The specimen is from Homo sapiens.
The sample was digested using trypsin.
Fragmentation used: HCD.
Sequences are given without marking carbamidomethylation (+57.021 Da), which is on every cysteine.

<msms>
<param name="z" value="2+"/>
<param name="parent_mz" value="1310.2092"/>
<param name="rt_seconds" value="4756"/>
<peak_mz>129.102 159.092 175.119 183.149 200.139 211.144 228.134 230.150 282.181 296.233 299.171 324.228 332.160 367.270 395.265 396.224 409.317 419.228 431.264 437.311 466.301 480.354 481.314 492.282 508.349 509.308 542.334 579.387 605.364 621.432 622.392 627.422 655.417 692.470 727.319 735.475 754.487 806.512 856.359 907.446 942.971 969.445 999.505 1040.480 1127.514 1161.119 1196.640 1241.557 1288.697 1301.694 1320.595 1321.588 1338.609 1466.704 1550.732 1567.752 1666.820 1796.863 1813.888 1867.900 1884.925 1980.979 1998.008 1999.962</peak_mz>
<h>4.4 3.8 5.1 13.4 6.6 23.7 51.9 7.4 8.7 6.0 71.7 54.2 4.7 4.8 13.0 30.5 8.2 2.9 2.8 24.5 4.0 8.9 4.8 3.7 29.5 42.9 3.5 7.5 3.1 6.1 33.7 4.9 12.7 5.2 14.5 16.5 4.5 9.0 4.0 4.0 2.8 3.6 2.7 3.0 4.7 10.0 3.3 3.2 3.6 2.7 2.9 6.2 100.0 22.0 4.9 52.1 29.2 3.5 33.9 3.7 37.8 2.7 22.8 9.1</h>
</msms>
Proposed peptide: (+43.01)-ALAPLLLAFVTKPNSALESCSFAR, confident
Elemental formula: C118H191N31O34S
Calculated mass: 2618.3890 Da
Mass error: +5.6 ppm
Explained intensity: 90%
Precursor neutral mass: 2618.404 Da
Interpreted peaks:
  175.119 y1
  183.149 PL-CO internal
  200.139 a2
  211.144 PL internal
  228.134 b2
  230.150 TK internal
  282.181 LAP internal
  299.171 b3
  324.228 PLL internal
  395.265 LAPL internal
  396.224 b4
  419.228 AFVT internal
  431.264 LAFV internal
  437.311 PLLL internal
  481.314 a5
  508.349 PLLLA internal
  509.308 b5
  622.392 b6
  655.417 PLLLAF internal
  727.319 y6
  735.475 b7
  806.512 b8
  856.359 y7
  907.446 y16++
  942.971 y17++
  969.445 y8
  999.505 y18++
  1040.480 y9
  1127.514 y10
  1161.119 y21++
  1196.640 y22++
  1241.557 y11
  1301.694 precursor-NH3++
  1320.595 y12-H2O
  1321.588 y12-NH3
  1338.609 y12
  1466.704 y13
  1550.732 y14-NH3
  1567.752 y14
  1666.820 y15
  1796.863 y16-NH3
  1813.888 y16
  1867.900 y17-NH3
  1884.925 y17
  1980.979 y18-NH3
  1998.008 y18